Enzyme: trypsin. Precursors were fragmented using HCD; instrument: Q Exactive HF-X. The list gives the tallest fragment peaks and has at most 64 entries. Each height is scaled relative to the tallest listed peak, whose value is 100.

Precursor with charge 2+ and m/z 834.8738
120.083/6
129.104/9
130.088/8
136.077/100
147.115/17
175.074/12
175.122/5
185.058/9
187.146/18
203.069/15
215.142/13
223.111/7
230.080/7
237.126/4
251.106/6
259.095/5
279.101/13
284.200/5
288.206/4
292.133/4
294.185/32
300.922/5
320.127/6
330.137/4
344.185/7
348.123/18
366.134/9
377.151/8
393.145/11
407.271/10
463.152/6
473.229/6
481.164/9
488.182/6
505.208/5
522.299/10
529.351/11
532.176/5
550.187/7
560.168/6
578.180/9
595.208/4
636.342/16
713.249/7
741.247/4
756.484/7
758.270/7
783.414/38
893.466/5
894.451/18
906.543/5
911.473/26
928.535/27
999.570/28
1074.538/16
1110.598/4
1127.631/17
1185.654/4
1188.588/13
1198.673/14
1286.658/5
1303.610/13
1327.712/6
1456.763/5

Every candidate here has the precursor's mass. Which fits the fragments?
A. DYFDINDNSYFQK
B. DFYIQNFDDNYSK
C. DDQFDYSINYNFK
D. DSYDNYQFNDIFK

Option D: DSYDNYQFNDIFK. Series b and y, matched ions: 2 for A, 1 for B, 2 for C and 15 for D.

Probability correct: 99%
Ion assignments:
mz,ion
147.115,y1 +K
294.185,y2 +F
407.271,y3 +I
522.299,y4 +D
636.342,y5 +N
783.414,y6 +F
911.473,y7 +Q
1074.538,y8 +Y
1188.588,y9 +N
1303.610,y10 +D
203.069,b2 +DS
366.134,b3 +Y
481.164,b4 +D
595.208,b5 +N
758.270,b6 +Y
129.104,y1-H2O
130.088,y1-NH3
893.466,y7-H2O
894.451,y7-NH3
185.058,b2-H2O
348.123,b3-H2O
463.152,b4-H2O
578.180,b5-NH3
741.247,b6-NH3
175.074,a2
223.111,SY-CO internal
230.080,DN internal
251.106,SY internal
279.101,YD internal
292.133,YQ internal
377.151,FND internal
393.145,YDN internal
505.208,QFND internal
120.083,F immonium
136.077,Y immonium